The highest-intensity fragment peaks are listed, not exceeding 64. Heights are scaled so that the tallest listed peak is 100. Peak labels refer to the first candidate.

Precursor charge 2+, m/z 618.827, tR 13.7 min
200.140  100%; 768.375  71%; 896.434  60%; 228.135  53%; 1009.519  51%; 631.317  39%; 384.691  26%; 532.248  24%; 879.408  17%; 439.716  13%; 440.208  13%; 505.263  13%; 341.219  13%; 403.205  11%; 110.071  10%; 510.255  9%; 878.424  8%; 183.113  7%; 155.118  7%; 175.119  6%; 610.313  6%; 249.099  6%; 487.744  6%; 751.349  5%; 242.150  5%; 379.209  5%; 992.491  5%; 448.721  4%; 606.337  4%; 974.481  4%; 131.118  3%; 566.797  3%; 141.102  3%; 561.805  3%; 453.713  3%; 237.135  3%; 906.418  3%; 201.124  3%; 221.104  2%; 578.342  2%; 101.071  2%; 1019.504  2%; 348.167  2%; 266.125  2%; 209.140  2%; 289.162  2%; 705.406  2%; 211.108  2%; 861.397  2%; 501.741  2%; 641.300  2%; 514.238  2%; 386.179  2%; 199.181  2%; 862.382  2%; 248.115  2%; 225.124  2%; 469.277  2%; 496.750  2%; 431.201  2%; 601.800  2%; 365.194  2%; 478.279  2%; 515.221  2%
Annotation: 175.119 y1+ +R, 289.162 y2+ +N, 403.205 y3+ +N, 532.248 y4+ +E, 631.317 y5+ +V, 768.375 y6+ +H, 384.691 y6++, 896.434 y7+ +Q, 448.721 y7++, 1009.519 y8+ +I, 505.263 y8++, 561.805 y9++ +I, 228.135 b2+ +NI, 341.219 b3+ +I, 469.277 b4+ +Q, 606.337 b5+ +H, 705.406 b6+ +V, 386.179 y3-NH3+, 514.238 y4-H2O+, 515.221 y4-NH3+, 751.349 y6-NH3+, 878.424 y7-H2O+, 879.408 y7-NH3+, 439.716 y7-H2O++, 440.208 y7-NH3++, 992.491 y8-NH3+, 496.750 y8-NH3++, 211.108 b2-NH3+, 200.140 a2+, 578.342 a5+, 610.313 p-NH3++, 209.140 int HV-CO, 237.135 int HV, 242.150 int IQ, 266.125 int QH, 365.194 int QHV, 379.209 int IQH, 478.279 int IQHV, 101.071 Q immonium, 110.071 H immonium
Proposed peptide: NIIQHVENNR
Est. probability: 0.99
Molecular formula: C51H85N19O17
Backbone bonds with an ion: 9 of 9
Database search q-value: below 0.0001
Observed mass: 1235.639 Da
Order not fixed by the main ion series: none

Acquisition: Peptides were generated by digestion with trypsin. Fragmentation method: HCD.